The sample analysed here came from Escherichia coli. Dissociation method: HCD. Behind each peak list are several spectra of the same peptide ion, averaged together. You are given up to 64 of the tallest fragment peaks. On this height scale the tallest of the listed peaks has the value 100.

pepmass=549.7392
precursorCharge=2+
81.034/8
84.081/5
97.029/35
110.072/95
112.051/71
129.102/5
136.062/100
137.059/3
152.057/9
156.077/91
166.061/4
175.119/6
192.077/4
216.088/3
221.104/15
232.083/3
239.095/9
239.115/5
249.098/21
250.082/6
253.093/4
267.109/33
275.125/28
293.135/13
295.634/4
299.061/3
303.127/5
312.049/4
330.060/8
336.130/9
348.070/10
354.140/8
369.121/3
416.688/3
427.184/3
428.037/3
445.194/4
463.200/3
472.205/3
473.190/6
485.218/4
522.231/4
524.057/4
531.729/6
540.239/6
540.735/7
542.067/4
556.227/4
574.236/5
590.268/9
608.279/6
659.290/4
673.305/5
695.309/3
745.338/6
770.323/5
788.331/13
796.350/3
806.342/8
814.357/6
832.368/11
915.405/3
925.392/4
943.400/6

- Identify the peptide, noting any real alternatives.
  EHSHTVDHH
P(correct): 99%

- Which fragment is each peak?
  156.077,y1
293.135,y2
608.279,y5
745.338,y6
832.368,y7
416.688,y7(2+)
485.218,y8(2+)
267.109,b2
354.140,b3
806.342,b7
943.400,b8
472.205,b8(2+)
275.125,y2-H2O
590.268,y5-H2O
295.634,y5-H2O(2+)
814.357,y7-H2O
249.098,b2-H2O
336.130,b3-H2O
473.190,b4-H2O
574.236,b5-H2O
673.305,b6-H2O
788.331,b7-H2O
925.392,b8-H2O
463.200,b8-H2O(2+)
239.115,a2
915.405,a8
540.735,prec-H2O(2+)
253.093,internal DH
110.072,imm H